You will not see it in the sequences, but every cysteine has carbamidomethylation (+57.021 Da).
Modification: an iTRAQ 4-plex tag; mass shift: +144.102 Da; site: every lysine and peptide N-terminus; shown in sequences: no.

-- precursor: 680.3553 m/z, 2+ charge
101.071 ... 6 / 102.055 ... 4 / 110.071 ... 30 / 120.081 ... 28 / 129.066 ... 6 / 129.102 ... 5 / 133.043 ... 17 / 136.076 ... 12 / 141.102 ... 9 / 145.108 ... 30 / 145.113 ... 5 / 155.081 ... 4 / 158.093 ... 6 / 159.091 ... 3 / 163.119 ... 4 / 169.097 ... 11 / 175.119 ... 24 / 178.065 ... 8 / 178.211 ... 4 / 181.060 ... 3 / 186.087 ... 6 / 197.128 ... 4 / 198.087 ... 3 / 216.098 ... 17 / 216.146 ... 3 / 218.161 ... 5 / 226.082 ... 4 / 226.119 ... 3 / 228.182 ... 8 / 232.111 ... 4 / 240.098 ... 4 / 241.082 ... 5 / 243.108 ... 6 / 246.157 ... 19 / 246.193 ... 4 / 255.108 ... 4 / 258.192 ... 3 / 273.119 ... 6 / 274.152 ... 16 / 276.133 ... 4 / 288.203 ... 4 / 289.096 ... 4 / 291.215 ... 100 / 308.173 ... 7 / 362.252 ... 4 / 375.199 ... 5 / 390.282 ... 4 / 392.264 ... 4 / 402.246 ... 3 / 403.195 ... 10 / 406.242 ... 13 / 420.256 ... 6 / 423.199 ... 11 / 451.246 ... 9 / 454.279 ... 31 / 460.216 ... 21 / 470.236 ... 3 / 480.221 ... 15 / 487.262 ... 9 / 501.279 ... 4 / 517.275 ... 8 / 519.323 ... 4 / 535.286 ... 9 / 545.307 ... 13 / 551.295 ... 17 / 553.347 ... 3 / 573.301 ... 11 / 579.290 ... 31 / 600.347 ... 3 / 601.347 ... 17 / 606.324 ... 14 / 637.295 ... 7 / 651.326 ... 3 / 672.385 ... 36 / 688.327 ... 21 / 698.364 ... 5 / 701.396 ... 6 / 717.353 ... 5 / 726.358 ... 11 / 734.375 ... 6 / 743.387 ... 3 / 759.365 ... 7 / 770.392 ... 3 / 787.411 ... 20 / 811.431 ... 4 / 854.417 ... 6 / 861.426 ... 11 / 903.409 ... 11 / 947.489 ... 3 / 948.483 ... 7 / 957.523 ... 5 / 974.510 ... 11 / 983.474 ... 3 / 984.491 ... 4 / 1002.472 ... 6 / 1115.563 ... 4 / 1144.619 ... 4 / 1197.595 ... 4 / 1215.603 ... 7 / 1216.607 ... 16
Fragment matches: [(291.215, "y1 +K"), (454.279, "y2 +Y"), (601.347, "y3 +F"), (672.385, "y4 +A"), (787.411, "y5 +N[+0.9840]"), (957.523, "y7 +GL"), (274.152, "b1 +E"), (403.195, "b2 +E"), (460.216, "b3 +G"), (573.301, "b4 +L"), (688.327, "b5 +N[+0.9840]"), (759.365, "b6 +A"), (770.392, "y5-NH3"), (246.157, "a1"), (375.199, "a2"), (545.307, "a4"), (102.055, "Imm-E"), (120.081, "Imm-F"), (136.076, "Imm-Y"), (145.108, "tag ion")]
Ranked matches:
- EEGLN[+0.9840]AFYK [0.99]
Elemental formula: C57[13C]6H94N12[15N]2O19; Theoretical neutral mass: 1358.6962 Da; Precursor error: -0.1 ppm; Protein match: Solute carrier family 25 member 3 (Slc25a3, Q8VEM8); Residues: 205-213; Taxon: Mus musculus; Measured neutral mass: 1358.696 Da

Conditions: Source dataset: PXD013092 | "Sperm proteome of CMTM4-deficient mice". The sample analysed here came from Mus musculus. Conditions of this sample: material: sperm; itraq mix: Cmtm4 knockout and wild type. The peptides result from digestion with trypsin. Spectra were acquired on Q Exactive.